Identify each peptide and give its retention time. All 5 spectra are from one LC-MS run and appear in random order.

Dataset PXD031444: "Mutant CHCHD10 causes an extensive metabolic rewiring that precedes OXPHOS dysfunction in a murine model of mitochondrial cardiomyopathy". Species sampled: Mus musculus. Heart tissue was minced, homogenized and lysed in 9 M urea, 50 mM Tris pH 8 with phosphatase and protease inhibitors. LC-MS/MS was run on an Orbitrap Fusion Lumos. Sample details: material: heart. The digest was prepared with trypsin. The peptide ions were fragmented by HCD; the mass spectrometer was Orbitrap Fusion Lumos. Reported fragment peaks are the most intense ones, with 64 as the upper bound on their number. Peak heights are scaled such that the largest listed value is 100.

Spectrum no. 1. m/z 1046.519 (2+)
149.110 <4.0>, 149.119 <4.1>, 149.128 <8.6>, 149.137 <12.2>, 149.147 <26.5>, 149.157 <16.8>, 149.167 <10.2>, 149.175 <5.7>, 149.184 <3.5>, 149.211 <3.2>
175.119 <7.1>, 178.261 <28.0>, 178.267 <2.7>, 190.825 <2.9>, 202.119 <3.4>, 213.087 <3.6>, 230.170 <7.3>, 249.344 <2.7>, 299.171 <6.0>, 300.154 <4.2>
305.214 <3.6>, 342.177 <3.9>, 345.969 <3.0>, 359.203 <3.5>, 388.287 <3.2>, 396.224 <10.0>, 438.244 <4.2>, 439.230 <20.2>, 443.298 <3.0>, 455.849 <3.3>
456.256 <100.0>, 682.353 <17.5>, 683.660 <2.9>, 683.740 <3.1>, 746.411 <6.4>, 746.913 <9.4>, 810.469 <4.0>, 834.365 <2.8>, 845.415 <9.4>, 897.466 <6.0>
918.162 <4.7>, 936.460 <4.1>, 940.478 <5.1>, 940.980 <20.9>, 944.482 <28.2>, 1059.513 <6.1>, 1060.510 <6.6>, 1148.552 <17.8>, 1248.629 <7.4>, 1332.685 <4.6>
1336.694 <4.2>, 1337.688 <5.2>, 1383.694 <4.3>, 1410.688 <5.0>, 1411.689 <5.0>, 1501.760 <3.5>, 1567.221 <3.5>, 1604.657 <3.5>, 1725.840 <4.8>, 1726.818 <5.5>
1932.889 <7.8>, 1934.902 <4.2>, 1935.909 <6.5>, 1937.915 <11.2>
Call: PDSWDK[+304.2071]DVYPEPPSR
Certainty: confident, 99%
Peak annotations:
149.110 <4.0> = n/a, 149.119 <4.1> = n/a, 149.128 <8.6> = n/a, 149.137 <12.2> = n/a, 149.147 <26.5> = n/a, 149.157 <16.8> = n/a, 149.167 <10.2> = n/a, 149.175 <5.7> = n/a, 149.184 <3.5> = n/a, 149.211 <3.2> = n/a
175.119 <7.1> = y1, 178.261 <28.0> = n/a, 178.267 <2.7> = n/a, 190.825 <2.9> = n/a, 202.119 <3.4> = n/a, 213.087 <3.6> = b2, 230.170 <7.3> = n/a, 249.344 <2.7> = n/a, 299.171 <6.0> = n/a, 300.154 <4.2> = n/a
305.214 <3.6> = whole tag, 342.177 <3.9> = y3-NH3, 345.969 <3.0> = n/a, 359.203 <3.5> = y3, 388.287 <3.2> = n/a, 396.224 <10.0> = n/a, 438.244 <4.2> = y4-H2O, 439.230 <20.2> = y4-NH3, 443.298 <3.0> = n/a, 455.849 <3.3> = n/a
456.256 <100.0> = y4, 682.353 <17.5> = y6, 683.660 <2.9> = n/a, 683.740 <3.1> = n/a, 746.411 <6.4> = y10²⁺, 746.913 <9.4> = y10²⁺+i, 810.469 <4.0> = int(K[+304.2071]DVY), 834.365 <2.8> = n/a, 845.415 <9.4> = y7, 897.466 <6.0> = n/a
918.162 <4.7> = n/a, 936.460 <4.1> = n/a, 940.478 <5.1> = y13²⁺, 940.980 <20.9> = n/a, 944.482 <28.2> = y8, 1059.513 <6.1> = y9, 1060.510 <6.6> = y9+i, 1148.552 <17.8> = b7, 1248.629 <7.4> = n/a, 1332.685 <4.6> = n/a
1336.694 <4.2> = n/a, 1337.688 <5.2> = n/a, 1383.694 <4.3> = n/a, 1410.688 <5.0> = b9, 1411.689 <5.0> = b9+i, 1501.760 <3.5> = n/a, 1567.221 <3.5> = n/a, 1604.657 <3.5> = n/a, 1725.840 <4.8> = n/a, 1726.818 <5.5> = n/a
1932.889 <7.8> = n/a, 1934.902 <4.2> = n/a, 1935.909 <6.5> = n/a, 1937.915 <11.2> = n/a
Elution time: 42.9 minutes

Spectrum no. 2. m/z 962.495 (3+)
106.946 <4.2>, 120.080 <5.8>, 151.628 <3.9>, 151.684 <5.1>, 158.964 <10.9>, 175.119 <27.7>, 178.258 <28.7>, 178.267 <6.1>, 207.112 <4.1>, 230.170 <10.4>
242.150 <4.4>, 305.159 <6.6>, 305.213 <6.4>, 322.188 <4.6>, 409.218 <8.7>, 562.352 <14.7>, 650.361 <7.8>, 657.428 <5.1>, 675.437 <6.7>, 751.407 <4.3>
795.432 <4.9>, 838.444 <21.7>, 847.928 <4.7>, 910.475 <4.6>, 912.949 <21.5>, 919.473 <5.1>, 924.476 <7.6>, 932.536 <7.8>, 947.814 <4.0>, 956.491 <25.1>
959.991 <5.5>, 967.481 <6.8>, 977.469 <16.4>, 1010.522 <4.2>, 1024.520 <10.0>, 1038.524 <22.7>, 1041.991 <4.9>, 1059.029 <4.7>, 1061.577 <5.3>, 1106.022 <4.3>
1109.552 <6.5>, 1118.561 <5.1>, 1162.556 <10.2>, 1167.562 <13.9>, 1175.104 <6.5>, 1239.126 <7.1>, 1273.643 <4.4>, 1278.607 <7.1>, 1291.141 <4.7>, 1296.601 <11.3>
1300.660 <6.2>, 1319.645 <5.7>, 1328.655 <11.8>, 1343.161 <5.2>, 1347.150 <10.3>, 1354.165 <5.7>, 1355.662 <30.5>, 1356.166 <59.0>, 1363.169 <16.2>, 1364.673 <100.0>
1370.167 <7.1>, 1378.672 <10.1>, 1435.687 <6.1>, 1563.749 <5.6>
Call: EK[+304.2071]LQEEMLQREEAESTLQSFR
Certainty: confident, 99%
Peak annotations:
106.946 <4.2> = n/a, 120.080 <5.8> = imm. F, 151.628 <3.9> = n/a, 151.684 <5.1> = n/a, 158.964 <10.9> = n/a, 175.119 <27.7> = y1, 178.258 <28.7> = n/a, 178.267 <6.1> = n/a, 207.112 <4.1> = n/a, 230.170 <10.4> = n/a
242.150 <4.4> = int(LQ), 305.159 <6.6> = y2-NH3, 305.213 <6.4> = whole tag, 322.188 <4.6> = y2, 409.218 <8.7> = y3, 562.352 <14.7> = b2, 650.361 <7.8> = y5, 657.428 <5.1> = b3-H2O, 675.437 <6.7> = b3, 751.407 <4.3> = y6
795.432 <4.9> = b10²⁺, 838.444 <21.7> = y7, 847.928 <4.7> = n/a, 910.475 <4.6> = n/a, 912.949 <21.5> = y15²⁺, 919.473 <5.1> = y20³⁺, 924.476 <7.6> = b12²⁺, 932.536 <7.8> = b5, 947.814 <4.0> = n/a, 956.491 <25.1> = precursor-H2O³⁺
959.991 <5.5> = b13²⁺, 967.481 <6.8> = y8, 977.469 <16.4> = y16²⁺, 1010.522 <4.2> = n/a, 1024.520 <10.0> = b14²⁺, 1038.524 <22.7> = y9, 1041.991 <4.9> = y17²⁺, 1059.029 <4.7> = b15-H2O²⁺, 1061.577 <5.3> = b6, 1106.022 <4.3> = y18²⁺
1109.552 <6.5> = b16-H2O²⁺, 1118.561 <5.1> = b16²⁺, 1162.556 <10.2> = y19²⁺, 1167.562 <13.9> = y10, 1175.104 <6.5> = b17²⁺, 1239.126 <7.1> = b18²⁺, 1273.643 <4.4> = b19-H2O²⁺, 1278.607 <7.1> = y11-H2O, 1291.141 <4.7> = n/a, 1296.601 <11.3> = y11
1300.660 <6.2> = n/a, 1319.645 <5.7> = n/a, 1328.655 <11.8> = n/a, 1343.161 <5.2> = n/a, 1347.150 <10.3> = n/a, 1354.165 <5.7> = n/a, 1355.662 <30.5> = n/a, 1356.166 <59.0> = b20²⁺, 1363.169 <16.2> = n/a, 1364.673 <100.0> = n/a
1370.167 <7.1> = n/a, 1378.672 <10.1> = n/a, 1435.687 <6.1> = y12-NH3, 1563.749 <5.6> = y13-NH3
Elution time: 57.7 minutes

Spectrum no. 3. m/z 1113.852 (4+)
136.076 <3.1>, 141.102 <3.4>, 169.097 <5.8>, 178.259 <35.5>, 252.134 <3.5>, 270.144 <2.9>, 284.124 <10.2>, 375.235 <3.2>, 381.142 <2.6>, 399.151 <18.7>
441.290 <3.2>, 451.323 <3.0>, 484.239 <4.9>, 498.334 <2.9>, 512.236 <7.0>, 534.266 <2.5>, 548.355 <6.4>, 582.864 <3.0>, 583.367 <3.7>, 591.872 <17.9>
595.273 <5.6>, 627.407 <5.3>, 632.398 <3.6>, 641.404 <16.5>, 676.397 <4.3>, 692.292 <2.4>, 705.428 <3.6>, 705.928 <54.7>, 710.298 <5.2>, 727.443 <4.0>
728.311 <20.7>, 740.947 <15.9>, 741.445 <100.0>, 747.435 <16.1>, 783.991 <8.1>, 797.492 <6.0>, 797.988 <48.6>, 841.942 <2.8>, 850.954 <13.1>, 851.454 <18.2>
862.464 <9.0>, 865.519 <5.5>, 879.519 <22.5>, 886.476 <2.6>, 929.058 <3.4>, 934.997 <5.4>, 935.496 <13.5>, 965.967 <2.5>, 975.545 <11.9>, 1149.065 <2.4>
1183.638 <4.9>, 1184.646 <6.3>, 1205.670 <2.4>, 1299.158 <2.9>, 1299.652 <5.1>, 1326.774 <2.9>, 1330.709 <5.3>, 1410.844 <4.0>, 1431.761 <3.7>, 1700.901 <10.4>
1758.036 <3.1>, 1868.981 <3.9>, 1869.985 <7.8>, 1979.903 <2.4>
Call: [+304.2071]-K[+304.2071]GSITSVQ[+0.9840]AIYVPADDLTDPAPATTFAHLDATTVLSR
Certainty: confident, 99%
Peak annotations:
136.076 <3.1> = imm. Y, 141.102 <3.4> = int(PA-CO), 169.097 <5.8> = int(PA), 178.259 <35.5> = n/a, 252.134 <3.5> = int(PAT-H2O), 270.144 <2.9> = int(PAT), 284.124 <10.2> = int(PAD), 375.235 <3.2> = y3, 381.142 <2.6> = n/a, 399.151 <18.7> = int(PADD)
441.290 <3.2> = b3²⁺, 451.323 <3.0> = n/a, 484.239 <4.9> = n/a, 498.334 <2.9> = n/a, 512.236 <7.0> = int(PADDL), 534.266 <2.5> = n/a, 548.355 <6.4> = b5²⁺, 582.864 <3.0> = b6-H2O²⁺, 583.367 <3.7> = b6-H2O²⁺+i, 591.872 <17.9> = b6²⁺
595.273 <5.6> = n/a, 627.407 <5.3> = n/a, 632.398 <3.6> = b7-H2O²⁺, 641.404 <16.5> = b7²⁺, 676.397 <4.3> = y6, 692.292 <2.4> = n/a, 705.428 <3.6> = n/a, 705.928 <54.7> = b8²⁺, 710.298 <5.2> = n/a, 727.443 <4.0> = n/a
728.311 <20.7> = n/a, 740.947 <15.9> = n/a, 741.445 <100.0> = b9²⁺, 747.435 <16.1> = y7, 783.991 <8.1> = n/a, 797.492 <6.0> = n/a, 797.988 <48.6> = b10²⁺, 841.942 <2.8> = y16-H2O²⁺, 850.954 <13.1> = y16²⁺, 851.454 <18.2> = y16²⁺+i
862.464 <9.0> = y8, 865.519 <5.5> = n/a, 879.519 <22.5> = b11²⁺, 886.476 <2.6> = y17²⁺, 929.058 <3.4> = b12²⁺, 934.997 <5.4> = y18²⁺, 935.496 <13.5> = n/a, 965.967 <2.5> = n/a, 975.545 <11.9> = y9, 1149.065 <2.4> = n/a
1183.638 <4.9> = y11, 1184.646 <6.3> = y11+i, 1205.670 <2.4> = n/a, 1299.158 <2.9> = n/a, 1299.652 <5.1> = n/a, 1326.774 <2.9> = n/a, 1330.709 <5.3> = y12, 1410.844 <4.0> = b8, 1431.761 <3.7> = y13, 1700.901 <10.4> = y16
1758.036 <3.1> = b11, 1868.981 <3.9> = y18, 1869.985 <7.8> = y18+i, 1979.903 <2.4> = n/a
Elution time: 95.4 minutes

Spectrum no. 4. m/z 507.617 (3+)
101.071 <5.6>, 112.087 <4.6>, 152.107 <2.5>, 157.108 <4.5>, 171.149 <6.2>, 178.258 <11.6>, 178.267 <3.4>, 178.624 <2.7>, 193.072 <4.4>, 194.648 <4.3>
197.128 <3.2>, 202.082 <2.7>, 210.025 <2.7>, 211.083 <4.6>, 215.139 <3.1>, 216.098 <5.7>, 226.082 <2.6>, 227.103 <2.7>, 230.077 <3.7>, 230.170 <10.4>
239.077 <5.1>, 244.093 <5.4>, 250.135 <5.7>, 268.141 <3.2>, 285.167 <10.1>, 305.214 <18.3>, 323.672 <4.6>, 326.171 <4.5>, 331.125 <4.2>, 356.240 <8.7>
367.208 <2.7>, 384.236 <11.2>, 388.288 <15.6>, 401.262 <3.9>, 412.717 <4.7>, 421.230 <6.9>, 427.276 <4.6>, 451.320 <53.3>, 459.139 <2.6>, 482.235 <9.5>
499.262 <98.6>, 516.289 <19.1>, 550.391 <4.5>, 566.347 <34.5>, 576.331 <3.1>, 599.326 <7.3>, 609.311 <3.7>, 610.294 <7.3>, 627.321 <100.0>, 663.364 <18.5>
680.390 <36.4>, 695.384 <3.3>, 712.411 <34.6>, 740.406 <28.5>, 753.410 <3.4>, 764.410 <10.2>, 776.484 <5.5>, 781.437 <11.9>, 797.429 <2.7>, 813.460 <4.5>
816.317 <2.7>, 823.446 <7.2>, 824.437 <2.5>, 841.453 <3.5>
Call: RQVDQLTNDK[+304.2071]
Certainty: confident, 99%
Peak annotations:
101.071 <5.6> = imm. Q, 112.087 <4.6> = imm. R-NH3, 152.107 <2.5> = n/a, 157.108 <4.5> = n/a, 171.149 <6.2> = n/a, 178.258 <11.6> = n/a, 178.267 <3.4> = n/a, 178.624 <2.7> = n/a, 193.072 <4.4> = n/a, 194.648 <4.3> = n/a
197.128 <3.2> = int(LT-H2O), 202.082 <2.7> = int(ND-CO), 210.025 <2.7> = n/a, 211.083 <4.6> = n/a, 215.139 <3.1> = int(LT), 216.098 <5.7> = int(TN), 226.082 <2.6> = n/a, 227.103 <2.7> = n/a, 230.077 <3.7> = int(ND), 230.170 <10.4> = n/a
239.077 <5.1> = n/a, 244.093 <5.4> = int(DQ), 250.135 <5.7> = b4²⁺, 268.141 <3.2> = b2-NH3, 285.167 <10.1> = b2, 305.214 <18.3> = whole tag, 323.672 <4.6> = n/a, 326.171 <4.5> = n/a, 331.125 <4.2> = int(TND), 356.240 <8.7> = a3
367.208 <2.7> = b3-NH3, 384.236 <11.2> = b3, 388.288 <15.6> = n/a, 401.262 <3.9> = n/a, 412.717 <4.7> = b7-NH3²⁺, 421.230 <6.9> = b7²⁺, 427.276 <4.6> = n/a, 451.320 <53.3> = y1, 459.139 <2.6> = n/a, 482.235 <9.5> = b4-NH3
499.262 <98.6> = b4, 516.289 <19.1> = n/a, 550.391 <4.5> = n/a, 566.347 <34.5> = y2, 576.331 <3.1> = n/a, 599.326 <7.3> = a5, 609.311 <3.7> = b5-H2O, 610.294 <7.3> = b5-NH3, 627.321 <100.0> = b5, 663.364 <18.5> = y3-NH3
680.390 <36.4> = y3, 695.384 <3.3> = n/a, 712.411 <34.6> = a6, 740.406 <28.5> = b6, 753.410 <3.4> = n/a, 764.410 <10.2> = y4-NH3, 776.484 <5.5> = n/a, 781.437 <11.9> = y4, 797.429 <2.7> = n/a, 813.460 <4.5> = a7
816.317 <2.7> = n/a, 823.446 <7.2> = b7-H2O, 824.437 <2.5> = n/a, 841.453 <3.5> = b7
Elution time: 16.3 minutes

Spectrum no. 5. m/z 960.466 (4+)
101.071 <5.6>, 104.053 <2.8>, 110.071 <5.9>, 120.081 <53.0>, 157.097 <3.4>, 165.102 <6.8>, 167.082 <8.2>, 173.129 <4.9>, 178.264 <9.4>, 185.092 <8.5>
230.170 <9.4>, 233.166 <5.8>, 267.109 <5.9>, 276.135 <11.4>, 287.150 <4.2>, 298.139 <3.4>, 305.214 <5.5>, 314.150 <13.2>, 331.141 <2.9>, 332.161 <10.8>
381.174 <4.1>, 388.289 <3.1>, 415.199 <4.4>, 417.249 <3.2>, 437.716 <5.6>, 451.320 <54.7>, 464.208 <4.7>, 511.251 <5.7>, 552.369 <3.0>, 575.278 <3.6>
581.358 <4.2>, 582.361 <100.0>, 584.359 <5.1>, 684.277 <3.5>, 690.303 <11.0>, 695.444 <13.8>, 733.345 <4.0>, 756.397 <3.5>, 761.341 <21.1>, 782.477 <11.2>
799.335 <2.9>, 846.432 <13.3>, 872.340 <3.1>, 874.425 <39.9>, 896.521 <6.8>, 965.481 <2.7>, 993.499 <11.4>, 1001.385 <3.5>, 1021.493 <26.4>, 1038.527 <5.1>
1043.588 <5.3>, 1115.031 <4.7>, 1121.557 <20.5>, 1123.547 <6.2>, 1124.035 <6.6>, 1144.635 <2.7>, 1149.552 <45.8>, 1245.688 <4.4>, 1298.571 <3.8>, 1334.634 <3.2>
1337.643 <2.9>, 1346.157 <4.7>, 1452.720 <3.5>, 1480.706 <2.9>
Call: FRC[+57.0215]PEALFQPSFLGMESC[+57.0215]GIHETTFNSIMK[+304.2071]
Certainty: confident, 99%
Peak annotations:
101.071 <5.6> = imm. Q, 104.053 <2.8> = imm. M, 110.071 <5.9> = imm. H, 120.081 <53.0> = imm. F, 157.097 <3.4> = int(PS-CO), 165.102 <6.8> = n/a, 167.082 <8.2> = int(PS-H2O), 173.129 <4.9> = n/a, 178.264 <9.4> = n/a, 185.092 <8.5> = int(PS)
230.170 <9.4> = n/a, 233.166 <5.8> = n/a, 267.109 <5.9> = int(HE), 276.135 <11.4> = int(FQ), 287.150 <4.2> = b2-NH3, 298.139 <3.4> = int(PEA), 305.214 <5.5> = whole tag, 314.150 <13.2> = int(PSF-H2O), 331.141 <2.9> = n/a, 332.161 <10.8> = int(PSF)
381.174 <4.1> = b6²⁺, 388.289 <3.1> = n/a, 415.199 <4.4> = n/a, 417.249 <3.2> = n/a, 437.716 <5.6> = b7²⁺, 451.320 <54.7> = y1, 464.208 <4.7> = b3, 511.251 <5.7> = b8²⁺, 552.369 <3.0> = n/a, 575.278 <3.6> = b9²⁺
581.358 <4.2> = n/a, 582.361 <100.0> = y2, 584.359 <5.1> = n/a, 684.277 <3.5> = n/a, 690.303 <11.0> = b5, 695.444 <13.8> = y3, 733.345 <4.0> = a6, 756.397 <3.5> = y10²⁺, 761.341 <21.1> = b6, 782.477 <11.2> = y4
799.335 <2.9> = n/a, 846.432 <13.3> = a7, 872.340 <3.1> = n/a, 874.425 <39.9> = b7, 896.521 <6.8> = y5, 965.481 <2.7> = n/a, 993.499 <11.4> = a8, 1001.385 <3.5> = n/a, 1021.493 <26.4> = b8, 1038.527 <5.1> = n/a
1043.588 <5.3> = y6, 1115.031 <4.7> = n/a, 1121.557 <20.5> = a9, 1123.547 <6.2> = n/a, 1124.035 <6.6> = n/a, 1144.635 <2.7> = y7, 1149.552 <45.8> = b9, 1245.688 <4.4> = y8, 1298.571 <3.8> = n/a, 1334.634 <3.2> = n/a
1337.643 <2.9> = n/a, 1346.157 <4.7> = n/a, 1452.720 <3.5> = a12, 1480.706 <2.9> = b12
Elution time: 93.6 minutes